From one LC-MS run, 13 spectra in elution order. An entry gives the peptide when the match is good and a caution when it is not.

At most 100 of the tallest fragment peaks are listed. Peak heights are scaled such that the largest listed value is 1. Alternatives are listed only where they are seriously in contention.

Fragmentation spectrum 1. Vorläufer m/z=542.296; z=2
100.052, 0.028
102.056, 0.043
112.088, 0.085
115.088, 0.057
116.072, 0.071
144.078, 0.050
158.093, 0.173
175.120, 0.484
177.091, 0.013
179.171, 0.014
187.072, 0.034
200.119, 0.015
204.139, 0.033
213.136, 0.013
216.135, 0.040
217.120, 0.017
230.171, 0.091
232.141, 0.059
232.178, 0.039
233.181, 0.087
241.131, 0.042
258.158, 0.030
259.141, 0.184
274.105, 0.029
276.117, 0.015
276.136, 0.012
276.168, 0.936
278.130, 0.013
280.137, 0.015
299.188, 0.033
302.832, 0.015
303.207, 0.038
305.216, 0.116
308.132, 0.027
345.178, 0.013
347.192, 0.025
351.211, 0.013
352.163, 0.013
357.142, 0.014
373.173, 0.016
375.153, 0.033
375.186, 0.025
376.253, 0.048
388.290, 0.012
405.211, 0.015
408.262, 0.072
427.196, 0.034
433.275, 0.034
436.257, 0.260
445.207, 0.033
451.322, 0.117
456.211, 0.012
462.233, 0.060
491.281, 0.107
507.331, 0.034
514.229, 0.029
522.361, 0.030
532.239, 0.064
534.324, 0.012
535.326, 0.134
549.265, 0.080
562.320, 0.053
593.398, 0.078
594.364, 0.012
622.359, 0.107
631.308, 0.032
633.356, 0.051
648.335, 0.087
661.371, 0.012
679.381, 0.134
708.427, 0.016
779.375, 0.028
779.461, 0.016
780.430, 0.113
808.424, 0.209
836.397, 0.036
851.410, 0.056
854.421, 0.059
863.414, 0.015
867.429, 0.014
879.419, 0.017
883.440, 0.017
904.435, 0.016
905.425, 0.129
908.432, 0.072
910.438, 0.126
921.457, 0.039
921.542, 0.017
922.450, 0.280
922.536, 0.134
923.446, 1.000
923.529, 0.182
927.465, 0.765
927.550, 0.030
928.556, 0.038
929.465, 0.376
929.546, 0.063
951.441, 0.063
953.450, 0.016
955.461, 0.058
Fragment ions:
- 175.120: y1+ +R
- 276.168: y2+ +T
- 405.211: y3+ +E
- 462.233: y4+ +G
- 549.265: y5+ +S
- 648.335: y6+ +V
- 436.257: b1+ +(tmtpro)-M
- 535.326: b2+ +V
- 622.359: b3+ +S
- 679.381: b4+ +G
- 808.424: b5+ +E
- 158.093: y1-NH3+
- 258.158: y2-H2O+
- 259.141: y2-NH3+
- 445.207: y4-NH3+
- 532.239: y5-NH3+
- 631.308: y6-NH3+
- 661.371: b4-H2O+
- 408.262: a1+
- 507.331: a2+
- 594.364: a3+
- 780.430: a5+
- 274.105: internal-SGE
- 373.173: internal-VSGE
- 375.153: internal-SGET
- 102.056: immonium E
- 112.088: immonium R-NH3
- 305.216: intact tag
Call: (tmtpro)-MVSGETR [0.99]
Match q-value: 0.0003
Organism: Mus musculus
Order taken from the database: none

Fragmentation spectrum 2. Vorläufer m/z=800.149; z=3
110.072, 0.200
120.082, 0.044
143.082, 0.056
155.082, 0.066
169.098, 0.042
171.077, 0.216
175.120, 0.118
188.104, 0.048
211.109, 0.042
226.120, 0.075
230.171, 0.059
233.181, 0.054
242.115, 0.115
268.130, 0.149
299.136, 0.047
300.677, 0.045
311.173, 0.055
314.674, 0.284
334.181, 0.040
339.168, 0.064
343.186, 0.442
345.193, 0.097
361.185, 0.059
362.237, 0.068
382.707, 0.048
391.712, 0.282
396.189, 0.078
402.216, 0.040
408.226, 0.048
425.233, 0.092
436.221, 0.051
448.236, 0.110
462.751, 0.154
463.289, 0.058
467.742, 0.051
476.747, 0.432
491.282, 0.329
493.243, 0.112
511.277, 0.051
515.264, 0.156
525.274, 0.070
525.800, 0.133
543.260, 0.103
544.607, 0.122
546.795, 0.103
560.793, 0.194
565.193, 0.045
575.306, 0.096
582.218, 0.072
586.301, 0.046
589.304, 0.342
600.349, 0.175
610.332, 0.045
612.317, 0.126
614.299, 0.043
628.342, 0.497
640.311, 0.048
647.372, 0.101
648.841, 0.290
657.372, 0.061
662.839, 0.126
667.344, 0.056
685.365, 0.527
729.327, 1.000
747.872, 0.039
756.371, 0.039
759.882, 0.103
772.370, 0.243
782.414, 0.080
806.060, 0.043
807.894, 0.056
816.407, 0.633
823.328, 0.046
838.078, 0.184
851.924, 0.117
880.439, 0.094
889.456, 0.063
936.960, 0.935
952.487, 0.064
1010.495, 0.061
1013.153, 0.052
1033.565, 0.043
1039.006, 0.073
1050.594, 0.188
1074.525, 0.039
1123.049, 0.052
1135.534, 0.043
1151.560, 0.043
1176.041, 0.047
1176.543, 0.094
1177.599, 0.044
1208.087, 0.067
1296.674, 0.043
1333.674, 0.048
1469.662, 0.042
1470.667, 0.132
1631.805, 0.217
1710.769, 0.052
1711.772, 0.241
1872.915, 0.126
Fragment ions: none
Call: no reliable match

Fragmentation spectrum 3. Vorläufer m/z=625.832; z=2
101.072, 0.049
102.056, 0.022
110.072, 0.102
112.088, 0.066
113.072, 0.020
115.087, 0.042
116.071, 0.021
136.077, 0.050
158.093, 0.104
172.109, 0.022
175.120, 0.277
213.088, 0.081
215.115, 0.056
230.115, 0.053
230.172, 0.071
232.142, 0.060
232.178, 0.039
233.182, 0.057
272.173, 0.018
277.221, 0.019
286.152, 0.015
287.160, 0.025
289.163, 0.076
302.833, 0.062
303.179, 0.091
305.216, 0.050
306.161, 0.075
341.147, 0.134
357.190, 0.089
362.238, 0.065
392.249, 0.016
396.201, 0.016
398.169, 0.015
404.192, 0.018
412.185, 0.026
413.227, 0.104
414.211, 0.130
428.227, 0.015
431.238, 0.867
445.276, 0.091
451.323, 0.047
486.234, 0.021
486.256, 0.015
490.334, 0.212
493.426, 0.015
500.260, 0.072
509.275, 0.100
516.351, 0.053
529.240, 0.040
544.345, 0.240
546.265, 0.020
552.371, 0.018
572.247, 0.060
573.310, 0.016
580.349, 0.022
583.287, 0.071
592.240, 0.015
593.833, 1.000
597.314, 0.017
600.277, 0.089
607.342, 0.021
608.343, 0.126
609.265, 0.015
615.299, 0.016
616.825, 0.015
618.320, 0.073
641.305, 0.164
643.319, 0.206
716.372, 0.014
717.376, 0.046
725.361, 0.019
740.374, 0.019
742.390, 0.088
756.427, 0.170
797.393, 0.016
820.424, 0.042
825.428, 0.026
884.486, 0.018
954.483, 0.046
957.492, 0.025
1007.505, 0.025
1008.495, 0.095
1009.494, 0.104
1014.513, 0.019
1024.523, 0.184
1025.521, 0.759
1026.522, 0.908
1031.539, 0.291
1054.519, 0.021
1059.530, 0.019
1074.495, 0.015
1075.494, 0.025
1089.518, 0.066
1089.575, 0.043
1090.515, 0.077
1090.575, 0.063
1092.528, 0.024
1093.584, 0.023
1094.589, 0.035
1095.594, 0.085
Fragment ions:
- 175.120: y1+ +R
- 232.142: y2+ +G
- 303.179: y3+ +A
- 431.238: y4+ +Q
- 546.265: y5+ +D
- 643.319: y6+ +P
- 742.390: y7+ +V
- 362.238: b1+ +(tmtpro)-G
- 509.275: b2+ +M(ox)
- 608.343: b3+ +V
- 820.424: b5+ +PD
- 158.093: y1-NH3+
- 215.115: y2-NH3+
- 286.152: y3-NH3+
- 413.227: y4-H2O+
- 414.211: y4-NH3+
- 529.240: y5-NH3+
- 725.361: y7-NH3+
- 825.428: y8-CH4SO+
- 445.276: b2-CH4SO+
- 544.345: b3-CH4SO+
- 756.427: b5-CH4SO+
- 884.486: b6-CH4SO+
- 580.349: a3+
- 593.833: parent-CH4SO++
- 616.825: parent-H2O++
- 341.147: internal-PDQ
- 412.185: internal-PDQA
- 101.072: immonium Q
- 112.088: immonium R-NH3
- 305.216: intact tag
Call: (tmtpro)-GM(ox)VPDQAGR [0.99]
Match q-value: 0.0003
Organism: Mus musculus
Order taken from the database: none

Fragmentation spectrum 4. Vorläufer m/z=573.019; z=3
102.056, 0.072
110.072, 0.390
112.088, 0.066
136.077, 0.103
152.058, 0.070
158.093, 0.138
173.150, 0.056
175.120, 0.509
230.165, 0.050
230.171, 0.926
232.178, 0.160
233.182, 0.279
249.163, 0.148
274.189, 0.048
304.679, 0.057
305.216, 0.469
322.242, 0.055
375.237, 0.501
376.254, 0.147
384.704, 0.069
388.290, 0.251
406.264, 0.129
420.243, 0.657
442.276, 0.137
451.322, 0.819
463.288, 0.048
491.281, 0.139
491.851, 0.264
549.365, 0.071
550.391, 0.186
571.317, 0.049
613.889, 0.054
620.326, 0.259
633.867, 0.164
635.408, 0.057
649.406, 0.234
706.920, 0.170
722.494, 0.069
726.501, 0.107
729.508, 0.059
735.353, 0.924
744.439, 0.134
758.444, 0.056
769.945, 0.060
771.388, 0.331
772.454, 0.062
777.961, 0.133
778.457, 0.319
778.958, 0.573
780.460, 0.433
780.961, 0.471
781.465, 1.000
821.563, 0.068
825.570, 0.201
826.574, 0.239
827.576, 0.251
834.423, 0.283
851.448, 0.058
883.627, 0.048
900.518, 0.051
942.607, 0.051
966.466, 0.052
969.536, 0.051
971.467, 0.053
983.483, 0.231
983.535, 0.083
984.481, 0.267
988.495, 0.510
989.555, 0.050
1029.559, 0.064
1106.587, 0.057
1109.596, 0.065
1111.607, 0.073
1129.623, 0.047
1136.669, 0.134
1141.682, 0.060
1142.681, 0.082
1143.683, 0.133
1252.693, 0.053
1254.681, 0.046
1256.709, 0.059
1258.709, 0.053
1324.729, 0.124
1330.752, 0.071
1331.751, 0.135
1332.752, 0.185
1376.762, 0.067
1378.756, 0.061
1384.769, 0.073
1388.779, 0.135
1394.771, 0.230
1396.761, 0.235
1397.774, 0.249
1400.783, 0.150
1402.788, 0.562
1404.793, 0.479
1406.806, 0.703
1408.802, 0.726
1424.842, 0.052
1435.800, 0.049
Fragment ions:
- 451.322: y1+ +K(tmtpro)
- 883.627: y2+ +K(tmtpro)
- 491.851: y3++ +V
- 549.365: y4++ +D
- 613.889: y5++ +E
- 649.406: y6++ +A
- 420.243: b1+ +(tmtpro)-D
- 491.281: b2+ +A
- 620.326: b3+ +E
- 735.353: b4+ +D
- 834.423: b5+ +V
- 633.867: b6++ +K(tmtpro)
- 463.288: a2+
- 102.056: immonium E
- 305.216: intact tag
Call: (tmtpro)-DAEDVK(tmtpro)K(tmtpro) [0.90]
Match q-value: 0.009
Order taken from the database: none

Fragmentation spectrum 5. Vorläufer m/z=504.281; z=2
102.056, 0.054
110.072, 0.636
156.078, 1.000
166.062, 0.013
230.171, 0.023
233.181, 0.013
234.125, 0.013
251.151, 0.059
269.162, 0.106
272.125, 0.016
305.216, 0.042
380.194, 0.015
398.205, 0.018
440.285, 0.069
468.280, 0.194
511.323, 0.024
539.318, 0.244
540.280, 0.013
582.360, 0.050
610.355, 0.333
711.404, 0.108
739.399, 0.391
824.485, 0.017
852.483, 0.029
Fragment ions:
- 398.205: y5+
- 539.318: b2+ +(tmtpro)-FS
- 610.355: b3+ +A
- 511.323: a2+
- 582.360: a3+
- 305.216: intact tag
Call: (tmtpro)-FSAPAGPG [0.30]

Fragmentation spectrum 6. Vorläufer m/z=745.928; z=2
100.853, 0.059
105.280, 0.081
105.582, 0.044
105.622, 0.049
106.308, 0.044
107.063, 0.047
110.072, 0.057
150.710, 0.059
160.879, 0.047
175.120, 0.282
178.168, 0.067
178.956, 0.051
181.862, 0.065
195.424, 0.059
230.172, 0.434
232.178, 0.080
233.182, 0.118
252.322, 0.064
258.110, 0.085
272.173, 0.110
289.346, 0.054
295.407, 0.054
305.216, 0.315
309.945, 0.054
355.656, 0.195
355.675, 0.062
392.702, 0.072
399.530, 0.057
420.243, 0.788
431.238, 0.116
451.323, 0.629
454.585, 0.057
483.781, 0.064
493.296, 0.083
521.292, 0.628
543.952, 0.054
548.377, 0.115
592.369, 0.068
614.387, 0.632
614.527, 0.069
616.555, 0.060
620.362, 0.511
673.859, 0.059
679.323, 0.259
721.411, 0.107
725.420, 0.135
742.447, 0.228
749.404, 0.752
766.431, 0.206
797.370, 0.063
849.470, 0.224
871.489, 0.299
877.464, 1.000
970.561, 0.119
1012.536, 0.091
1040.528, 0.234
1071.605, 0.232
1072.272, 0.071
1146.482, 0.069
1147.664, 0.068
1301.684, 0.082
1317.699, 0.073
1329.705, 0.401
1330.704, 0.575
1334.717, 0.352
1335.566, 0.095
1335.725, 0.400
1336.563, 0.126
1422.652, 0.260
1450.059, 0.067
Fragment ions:
- 451.323: y1+ +K(tmtpro)
- 614.387: y2+ +Y
- 742.447: y3+ +Q
- 871.489: y4+ +E
- 970.561: y5+ +V
- 1071.605: y6+ +T
- 420.243: b1+ +(tmtpro)-D
- 521.292: b2+ +T
- 620.362: b3+ +V
- 749.404: b4+ +E
- 877.464: b5+ +Q
- 1040.528: b6+ +Y
- 725.420: y3-NH3+
- 493.296: a2+
- 592.369: a3+
- 721.411: a4+
- 849.470: a5+
- 1012.536: a6+
- 258.110: internal-EQ
- 305.216: intact tag
Call: (tmtpro)-DTVEQYK(tmtpro) [0.99]
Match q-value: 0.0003
Organism: Mus musculus
Order taken from the database: none

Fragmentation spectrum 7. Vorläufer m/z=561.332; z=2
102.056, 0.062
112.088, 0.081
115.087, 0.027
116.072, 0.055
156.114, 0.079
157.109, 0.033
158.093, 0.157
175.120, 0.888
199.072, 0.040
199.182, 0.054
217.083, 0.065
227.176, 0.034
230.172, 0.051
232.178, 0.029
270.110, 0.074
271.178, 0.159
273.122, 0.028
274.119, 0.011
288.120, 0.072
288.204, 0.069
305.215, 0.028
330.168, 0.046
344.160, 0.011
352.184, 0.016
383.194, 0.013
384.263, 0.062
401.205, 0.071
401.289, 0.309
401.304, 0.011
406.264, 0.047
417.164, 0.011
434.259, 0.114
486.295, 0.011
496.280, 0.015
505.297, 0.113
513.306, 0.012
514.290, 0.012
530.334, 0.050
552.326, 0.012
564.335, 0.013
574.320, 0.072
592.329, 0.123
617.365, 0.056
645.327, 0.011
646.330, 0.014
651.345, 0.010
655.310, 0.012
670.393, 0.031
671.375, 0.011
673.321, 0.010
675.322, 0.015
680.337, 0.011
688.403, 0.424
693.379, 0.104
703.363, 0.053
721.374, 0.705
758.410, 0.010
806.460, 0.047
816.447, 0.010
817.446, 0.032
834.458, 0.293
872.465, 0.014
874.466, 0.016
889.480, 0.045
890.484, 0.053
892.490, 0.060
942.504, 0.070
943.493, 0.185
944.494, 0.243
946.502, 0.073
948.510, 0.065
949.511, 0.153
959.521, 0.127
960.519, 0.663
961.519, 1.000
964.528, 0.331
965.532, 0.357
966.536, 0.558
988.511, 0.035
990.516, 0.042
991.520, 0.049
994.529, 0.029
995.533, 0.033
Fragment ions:
- 175.120: y1+ +R
- 288.204: y2+ +L
- 401.289: y3+ +L
- 530.334: y4+ +E
- 617.365: y5+ +S
- 688.403: y6+ +A
- 434.259: b1+ +(tmtpro)-E
- 505.297: b2+ +A
- 592.329: b3+ +S
- 721.374: b4+ +E
- 834.458: b5+ +L
- 157.109: y1-H2O+
- 158.093: y1-NH3+
- 271.178: y2-NH3+
- 384.263: y3-NH3+
- 513.306: y4-NH3+
- 670.393: y6-H2O+
- 671.375: y6-NH3+
- 574.320: b3-H2O+
- 703.363: b4-H2O+
- 816.447: b5-H2O+
- 406.264: a1+
- 564.335: a3+
- 693.379: a4+
- 806.460: a5+
- 552.326: parent-H2O++
- 199.072: internal-SE-H2O
- 199.182: internal-LL-CO
- 217.083: internal-SE
- 227.176: internal-LL
- 270.110: internal-ASE-H2O
- 288.120: internal-ASE
- 330.168: internal-SEL
- 401.205: internal-ASEL
- 102.056: immonium E
- 112.088: immonium R-NH3
- 305.215: intact tag
Call: (tmtpro)-EASELLR [0.90]
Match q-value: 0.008
Organism: Mus musculus
Order taken from the database: none

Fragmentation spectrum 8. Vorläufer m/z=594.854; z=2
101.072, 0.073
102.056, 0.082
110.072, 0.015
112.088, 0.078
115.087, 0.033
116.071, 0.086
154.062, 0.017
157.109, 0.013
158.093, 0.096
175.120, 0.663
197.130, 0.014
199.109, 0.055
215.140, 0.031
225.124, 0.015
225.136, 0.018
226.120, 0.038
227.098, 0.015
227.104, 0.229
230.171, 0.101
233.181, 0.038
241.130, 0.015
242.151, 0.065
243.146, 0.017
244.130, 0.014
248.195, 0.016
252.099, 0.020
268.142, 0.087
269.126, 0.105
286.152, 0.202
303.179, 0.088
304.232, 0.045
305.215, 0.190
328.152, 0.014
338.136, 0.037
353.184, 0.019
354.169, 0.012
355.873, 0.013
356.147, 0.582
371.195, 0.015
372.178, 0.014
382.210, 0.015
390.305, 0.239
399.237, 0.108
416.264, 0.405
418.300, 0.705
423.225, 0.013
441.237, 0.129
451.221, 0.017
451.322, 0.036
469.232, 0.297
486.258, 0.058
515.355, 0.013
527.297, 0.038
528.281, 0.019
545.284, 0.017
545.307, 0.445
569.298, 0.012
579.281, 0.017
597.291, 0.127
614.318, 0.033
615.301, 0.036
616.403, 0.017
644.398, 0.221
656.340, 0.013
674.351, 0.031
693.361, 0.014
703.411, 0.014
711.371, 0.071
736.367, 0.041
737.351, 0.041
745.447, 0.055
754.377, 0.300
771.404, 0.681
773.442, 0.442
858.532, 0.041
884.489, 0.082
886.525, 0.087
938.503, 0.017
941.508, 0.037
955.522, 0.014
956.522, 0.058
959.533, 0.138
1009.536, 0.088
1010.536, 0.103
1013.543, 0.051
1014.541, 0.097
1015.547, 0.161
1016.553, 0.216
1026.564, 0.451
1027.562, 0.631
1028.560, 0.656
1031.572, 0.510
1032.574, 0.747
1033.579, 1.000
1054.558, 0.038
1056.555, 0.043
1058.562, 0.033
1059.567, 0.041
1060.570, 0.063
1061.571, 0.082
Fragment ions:
- 175.120: y1+ +R
- 303.179: y2+ +Q
- 416.264: y3+ +I
- 545.307: y4+ +E
- 674.351: y5+ +E
- 771.404: y6+ +P
- 418.300: b1+ +(tmtpro)-L
- 515.355: b2+ +P
- 644.398: b3+ +E
- 773.442: b4+ +E
- 886.525: b5+ +I
- 157.109: y1-H2O+
- 158.093: y1-NH3+
- 286.152: y2-NH3+
- 399.237: y3-NH3+
- 527.297: y4-H2O+
- 528.281: y4-NH3+
- 656.340: y5-H2O+
- 754.377: y6-NH3+
- 390.305: a1+
- 616.403: a3+
- 745.447: a4+
- 858.532: a5+
- 338.136: internal-PEE-H2O
- 353.184: internal-EIQ-H2O
- 354.169: internal-EEI-H2O
- 356.147: internal-PEE
- 371.195: internal-EIQ
- 372.178: internal-EEI
- 469.232: internal-PEEI
- 597.291: internal-PEEIQ
- 101.072: immonium Q
- 102.056: immonium E
- 112.088: immonium R-NH3
- 305.215: intact tag
Call: (tmtpro)-LPEEIQR [0.90]
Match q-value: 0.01
Order taken from the database: none

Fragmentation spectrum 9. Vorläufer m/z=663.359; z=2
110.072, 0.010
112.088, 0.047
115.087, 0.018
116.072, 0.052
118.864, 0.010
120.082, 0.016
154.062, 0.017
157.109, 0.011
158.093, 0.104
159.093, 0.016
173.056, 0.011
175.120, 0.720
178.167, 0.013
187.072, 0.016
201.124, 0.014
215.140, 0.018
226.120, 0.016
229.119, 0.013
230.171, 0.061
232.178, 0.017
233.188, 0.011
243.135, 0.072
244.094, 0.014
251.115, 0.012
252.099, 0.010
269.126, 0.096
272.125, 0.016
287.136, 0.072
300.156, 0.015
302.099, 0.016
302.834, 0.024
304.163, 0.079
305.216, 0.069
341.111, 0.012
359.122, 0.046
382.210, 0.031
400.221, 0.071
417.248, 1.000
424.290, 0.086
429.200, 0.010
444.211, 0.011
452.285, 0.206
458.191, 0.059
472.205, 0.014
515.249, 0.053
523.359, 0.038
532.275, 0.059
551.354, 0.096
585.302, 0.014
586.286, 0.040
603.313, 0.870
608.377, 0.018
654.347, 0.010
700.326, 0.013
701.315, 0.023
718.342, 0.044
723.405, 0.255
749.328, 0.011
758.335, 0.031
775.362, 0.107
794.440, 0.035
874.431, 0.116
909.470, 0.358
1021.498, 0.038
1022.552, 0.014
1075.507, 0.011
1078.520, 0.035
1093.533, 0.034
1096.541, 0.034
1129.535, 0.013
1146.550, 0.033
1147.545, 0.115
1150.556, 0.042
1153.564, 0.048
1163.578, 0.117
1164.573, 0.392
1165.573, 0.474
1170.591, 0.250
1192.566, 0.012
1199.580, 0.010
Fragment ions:
- 175.120: y1+ +R
- 304.163: y2+ +E
- 417.248: y3+ +L
- 532.275: y4+ +D
- 603.313: y5+ +A
- 718.342: y6+ +D
- 775.362: y7+ +G
- 874.431: y8+ +V
- 452.285: b1+ +(tmtpro)-F
- 551.354: b2+ +V
- 608.377: b3+ +G
- 723.405: b4+ +D
- 794.440: b5+ +A
- 909.470: b6+ +D
- 1022.552: b7+ +L
- 157.109: y1-H2O+
- 158.093: y1-NH3+
- 287.136: y2-NH3+
- 400.221: y3-NH3+
- 515.249: y4-NH3+
- 585.302: y5-H2O+
- 586.286: y5-NH3+
- 700.326: y6-H2O+
- 701.315: y6-NH3+
- 758.335: y7-NH3+
- 424.290: a1+
- 523.359: a2+
- 654.347: parent-H2O++
- 173.056: internal-GD
- 187.072: internal-DA
- 201.124: internal-DL-CO
- 215.140: internal-LE-CO
- 229.119: internal-DL
- 243.135: internal-LE
- 244.094: internal-GDA
- 272.125: internal-VGD
- 300.156: internal-ADL
- 302.099: internal-DAD
- 359.122: internal-GDAD
- 429.200: internal-ADLE
- 112.088: immonium R-NH3
- 120.082: immonium F
- 305.216: intact tag
Call: (tmtpro)-FVGDADLER [0.99]
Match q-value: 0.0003
Order taken from the database: none

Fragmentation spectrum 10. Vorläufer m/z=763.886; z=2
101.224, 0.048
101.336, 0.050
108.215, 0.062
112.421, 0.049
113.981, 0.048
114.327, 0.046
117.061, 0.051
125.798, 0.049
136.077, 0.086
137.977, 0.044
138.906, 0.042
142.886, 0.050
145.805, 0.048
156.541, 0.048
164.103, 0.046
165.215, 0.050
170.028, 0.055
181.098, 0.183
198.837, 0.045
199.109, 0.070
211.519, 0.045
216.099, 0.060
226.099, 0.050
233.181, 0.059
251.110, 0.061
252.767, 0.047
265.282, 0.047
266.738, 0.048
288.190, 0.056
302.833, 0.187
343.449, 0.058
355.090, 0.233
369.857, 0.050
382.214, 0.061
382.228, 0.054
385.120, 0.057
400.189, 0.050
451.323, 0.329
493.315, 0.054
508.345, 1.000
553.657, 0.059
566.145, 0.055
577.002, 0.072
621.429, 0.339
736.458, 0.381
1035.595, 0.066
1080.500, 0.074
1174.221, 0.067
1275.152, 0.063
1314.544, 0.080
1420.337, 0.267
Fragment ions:
- 451.323: y1+ +K(tmtpro)
- 508.345: y2+ +G
- 621.429: y3+ +I
- 736.458: y4+ +D
Call: (ac)-MWNSTEDIGK(tmtpro) [0.50]

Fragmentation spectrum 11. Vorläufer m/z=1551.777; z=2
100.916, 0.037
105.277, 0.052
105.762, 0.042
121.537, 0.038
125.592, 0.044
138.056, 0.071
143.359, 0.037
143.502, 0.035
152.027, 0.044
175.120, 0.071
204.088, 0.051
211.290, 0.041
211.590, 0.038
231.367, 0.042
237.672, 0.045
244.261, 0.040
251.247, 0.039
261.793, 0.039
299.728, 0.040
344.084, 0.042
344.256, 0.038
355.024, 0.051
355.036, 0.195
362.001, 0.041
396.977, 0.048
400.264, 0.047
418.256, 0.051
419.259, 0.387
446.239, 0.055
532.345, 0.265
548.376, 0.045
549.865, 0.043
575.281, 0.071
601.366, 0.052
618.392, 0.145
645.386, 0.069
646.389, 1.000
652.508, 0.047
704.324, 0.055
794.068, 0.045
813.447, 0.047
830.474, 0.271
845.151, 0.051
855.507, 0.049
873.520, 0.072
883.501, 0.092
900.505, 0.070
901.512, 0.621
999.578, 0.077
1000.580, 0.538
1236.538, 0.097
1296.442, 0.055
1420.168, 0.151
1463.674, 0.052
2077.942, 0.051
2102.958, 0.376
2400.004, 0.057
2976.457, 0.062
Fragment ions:
- 175.120: y1+ +R
- 446.239: y4+ +EAA
- 575.281: y5+ +E
- 704.324: y6+ +E
- 1236.538: y11+
- 1463.674: y13+ +NL
- 2102.958: y19+
- 419.259: b1+ +(tmtpro)-N
- 532.345: b2+ +L
- 646.389: b3+ +N
- 830.474: b5+ +PS
- 901.512: b6+ +A
- 1000.580: b7+ +V
- 813.447: b5-NH3+
- 883.501: b6-H2O+
- 618.392: a3+
- 873.520: a6+
Call: (tmtpro)-NLNPSAVPSPETQNLSQSTEEEEAAR [0.90]
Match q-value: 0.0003
Organism: Mus musculus
Order taken from the database: P4-S5, P8-Q13, N14-L15, S16-E20, E23-A25

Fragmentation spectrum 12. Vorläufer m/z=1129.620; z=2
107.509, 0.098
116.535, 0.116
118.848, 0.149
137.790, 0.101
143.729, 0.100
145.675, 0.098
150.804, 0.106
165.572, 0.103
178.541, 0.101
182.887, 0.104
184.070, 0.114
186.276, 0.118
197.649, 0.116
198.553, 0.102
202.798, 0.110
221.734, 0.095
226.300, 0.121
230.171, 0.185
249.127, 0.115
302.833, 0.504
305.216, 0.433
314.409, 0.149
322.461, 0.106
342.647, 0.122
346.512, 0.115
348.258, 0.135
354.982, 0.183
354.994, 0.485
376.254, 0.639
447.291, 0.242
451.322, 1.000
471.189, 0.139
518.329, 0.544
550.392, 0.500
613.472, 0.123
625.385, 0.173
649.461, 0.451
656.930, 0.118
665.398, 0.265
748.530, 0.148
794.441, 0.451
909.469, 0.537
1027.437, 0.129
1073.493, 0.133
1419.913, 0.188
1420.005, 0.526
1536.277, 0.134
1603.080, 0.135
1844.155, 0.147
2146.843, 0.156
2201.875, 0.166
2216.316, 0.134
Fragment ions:
- 451.322: y1+ +K(tmtpro)
- 550.392: y2+ +V
- 649.461: y3+ +V
- 748.530: y4+ +V
- 376.254: b1+ +(tmtpro)-A
- 447.291: b2+ +A
- 518.329: b3+ +A
- 665.398: b4+ +F
- 794.441: b5+ +E
- 909.469: b6+ +D
- 348.258: a1+
- 305.216: intact tag
Call: (tmtpro)-AAAFEDQENETVVVK(tmtpro) [0.99]
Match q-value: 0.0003
Organism: Mus musculus
Order taken from the database: Q7-T11

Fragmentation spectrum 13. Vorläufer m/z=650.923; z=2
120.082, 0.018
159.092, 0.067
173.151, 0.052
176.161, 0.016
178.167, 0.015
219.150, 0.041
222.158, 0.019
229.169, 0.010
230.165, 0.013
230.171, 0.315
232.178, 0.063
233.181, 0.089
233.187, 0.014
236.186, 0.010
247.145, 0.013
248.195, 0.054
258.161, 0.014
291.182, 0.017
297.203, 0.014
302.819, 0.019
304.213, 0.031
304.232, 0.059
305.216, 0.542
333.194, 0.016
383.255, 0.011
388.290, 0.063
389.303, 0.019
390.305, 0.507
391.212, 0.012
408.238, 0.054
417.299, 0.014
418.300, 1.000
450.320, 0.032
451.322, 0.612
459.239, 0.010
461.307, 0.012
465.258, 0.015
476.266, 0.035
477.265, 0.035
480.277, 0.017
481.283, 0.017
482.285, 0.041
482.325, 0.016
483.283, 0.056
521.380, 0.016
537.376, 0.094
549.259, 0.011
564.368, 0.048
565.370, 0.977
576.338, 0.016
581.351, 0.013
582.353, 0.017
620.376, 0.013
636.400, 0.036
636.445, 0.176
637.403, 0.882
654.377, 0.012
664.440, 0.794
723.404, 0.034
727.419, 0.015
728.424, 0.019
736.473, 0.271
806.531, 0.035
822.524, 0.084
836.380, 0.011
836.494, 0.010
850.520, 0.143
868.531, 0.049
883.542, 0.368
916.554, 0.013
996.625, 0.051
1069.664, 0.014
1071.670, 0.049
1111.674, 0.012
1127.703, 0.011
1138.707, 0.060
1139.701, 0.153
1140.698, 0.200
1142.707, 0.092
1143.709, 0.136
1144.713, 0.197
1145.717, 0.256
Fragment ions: none
Call: no reliable match

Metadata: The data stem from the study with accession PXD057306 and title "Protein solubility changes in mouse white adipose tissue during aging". Organism: Mus musculus. The study examines how protein solubility (the insoluble proteome) changes in mouse white adipose tissue with aging. Soluble and insoluble tissue fractions were labeled with 18-plex TMT, pooled into one mix, and analyzed as a series of basic pH reverse phase fractions. Tissue fractions run on short SDS gels, in-gel trypsin digestion, 18-plex TMT labeling, pooling, basic pH reverse phase fractionation; nano C18 90 min gradient, Q Exactive HF data-dependent HCD MS/MS. Sample conditions: run type: fraction series; material: white adipose tissue; fraction: basic pH reverse phase fraction 19. Proteins were digested with trypsin. Instrument: Q Exactive HF (fragmentation by HCD).